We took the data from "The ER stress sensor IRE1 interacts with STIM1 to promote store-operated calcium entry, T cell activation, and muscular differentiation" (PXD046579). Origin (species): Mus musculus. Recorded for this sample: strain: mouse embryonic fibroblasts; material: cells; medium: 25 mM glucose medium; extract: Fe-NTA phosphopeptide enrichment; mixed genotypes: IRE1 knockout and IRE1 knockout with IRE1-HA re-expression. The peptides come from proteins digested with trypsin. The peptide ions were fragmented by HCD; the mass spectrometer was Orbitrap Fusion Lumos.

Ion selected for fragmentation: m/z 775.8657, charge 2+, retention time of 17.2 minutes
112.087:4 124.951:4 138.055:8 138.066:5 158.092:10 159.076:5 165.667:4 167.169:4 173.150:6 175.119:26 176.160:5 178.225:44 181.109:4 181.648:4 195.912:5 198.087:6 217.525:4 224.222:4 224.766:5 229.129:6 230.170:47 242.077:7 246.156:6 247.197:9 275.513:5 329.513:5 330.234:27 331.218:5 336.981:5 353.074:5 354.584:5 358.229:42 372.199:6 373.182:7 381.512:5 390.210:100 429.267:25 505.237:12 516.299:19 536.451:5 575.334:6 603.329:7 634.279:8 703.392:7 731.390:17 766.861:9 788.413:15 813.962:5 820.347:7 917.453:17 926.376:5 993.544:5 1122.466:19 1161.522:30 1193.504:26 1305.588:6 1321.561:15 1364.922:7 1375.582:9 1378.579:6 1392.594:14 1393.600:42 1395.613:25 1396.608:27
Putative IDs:
1. (tmt)-QASSQGEEDGSAR - firm
Modified residues: a TMT 6/10/11-plex tag on the N-terminus; Theoretical neutral mass: 1549.7171 Da; Explained intensity: 61%; Cleavages seen: 11 of 12; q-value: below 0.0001; Neutral mass: 1549.717 Da
Peak annotations:
immonium R-NH3 112.087
y1-NH3 158.092
int. AS 159.076
y1 175.119
y2-NH3 229.129
intact tag 230.170
y2 246.156
a1 330.234
b1 358.229
y4-H2O 372.199
y4-NH3 373.182
y4 390.210
b2 429.267
y5 505.237
b3 516.299
a4 575.334
b4 603.329
y6 634.279
a5 703.392
b5 731.390
p-H2O^2 766.861
b6 788.413
y8 820.347
b7 917.453
y11 1122.466
b9 1161.522
y12 1193.504
b11 1305.588